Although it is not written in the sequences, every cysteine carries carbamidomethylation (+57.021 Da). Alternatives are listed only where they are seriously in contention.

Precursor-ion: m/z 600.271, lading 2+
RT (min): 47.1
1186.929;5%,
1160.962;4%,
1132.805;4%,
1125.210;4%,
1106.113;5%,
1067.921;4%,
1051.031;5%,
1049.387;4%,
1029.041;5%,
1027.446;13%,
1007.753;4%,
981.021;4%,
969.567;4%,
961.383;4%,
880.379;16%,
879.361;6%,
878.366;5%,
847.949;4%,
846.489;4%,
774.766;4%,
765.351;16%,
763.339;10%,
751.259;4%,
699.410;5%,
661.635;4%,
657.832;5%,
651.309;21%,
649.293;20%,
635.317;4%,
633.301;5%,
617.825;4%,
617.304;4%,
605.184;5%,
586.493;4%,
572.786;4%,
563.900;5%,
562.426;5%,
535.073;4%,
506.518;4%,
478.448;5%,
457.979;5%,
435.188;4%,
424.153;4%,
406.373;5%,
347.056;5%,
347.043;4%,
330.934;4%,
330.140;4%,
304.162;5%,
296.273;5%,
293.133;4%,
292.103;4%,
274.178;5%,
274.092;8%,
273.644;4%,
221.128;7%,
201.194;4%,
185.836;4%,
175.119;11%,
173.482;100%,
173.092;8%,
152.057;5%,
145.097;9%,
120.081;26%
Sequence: ATFDNP(ox)AYER - moderate
Peak labels: {"120.081": "imm F", "651.309": "y5", "880.379": "y7", "765.351": "y6", "1027.446": "y8", "175.119": "y1", "145.097": "a2", "173.092": "b2", "304.162": "y2", "878.366": "b8-H2O", "633.301": "y5-H2O", "435.188": "b4"}

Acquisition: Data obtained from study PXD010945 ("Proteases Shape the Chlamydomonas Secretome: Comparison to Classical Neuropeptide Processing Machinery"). Organism of origin: Chlamydomonas reinhardtii. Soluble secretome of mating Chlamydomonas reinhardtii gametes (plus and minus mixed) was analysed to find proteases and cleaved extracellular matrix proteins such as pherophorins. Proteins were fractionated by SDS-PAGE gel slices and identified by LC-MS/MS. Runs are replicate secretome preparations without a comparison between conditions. The peptides come from proteins digested with trypsin. Fragment spectra were generated by HCD and measured on Orbitrap Fusion.